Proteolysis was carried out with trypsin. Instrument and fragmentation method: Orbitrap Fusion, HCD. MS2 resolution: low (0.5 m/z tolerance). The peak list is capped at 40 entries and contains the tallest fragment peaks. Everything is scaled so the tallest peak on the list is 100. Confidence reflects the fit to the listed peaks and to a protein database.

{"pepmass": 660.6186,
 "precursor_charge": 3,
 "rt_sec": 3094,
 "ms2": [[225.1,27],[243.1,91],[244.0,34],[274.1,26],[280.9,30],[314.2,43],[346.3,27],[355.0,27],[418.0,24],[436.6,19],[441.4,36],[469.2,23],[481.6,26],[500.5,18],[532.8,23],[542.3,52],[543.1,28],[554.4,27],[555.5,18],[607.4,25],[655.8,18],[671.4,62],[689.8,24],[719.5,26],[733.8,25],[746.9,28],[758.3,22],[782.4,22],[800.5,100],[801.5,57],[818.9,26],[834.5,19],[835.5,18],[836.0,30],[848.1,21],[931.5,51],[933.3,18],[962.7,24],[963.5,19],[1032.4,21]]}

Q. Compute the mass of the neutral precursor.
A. 1978.834 Da, where the mass equals 3 times (m/z − 1.00728).

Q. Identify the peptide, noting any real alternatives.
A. AYHSLFDQSMEEDIASH
Confidence: 99%

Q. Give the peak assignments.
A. {"225.1": "y_2-H2O", "243.1": "y_2", "314.2": "y_3", "418.0": "b_7++", "481.6": "b_8++", "542.3": "y_5", "554.4": "b_5-H2O", "671.4": "y_6", "719.5": "b_6", "782.4": "y_7-H2O", "800.5": "y_7", "801.5": "y_7 M+1", "834.5": "b_7", "931.5": "y_8", "962.7": "b_8"}

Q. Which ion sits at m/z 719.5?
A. Assignment for m/z 719.5: b_6, i.e. the first 6 residues (AYHSLF), charge 1+.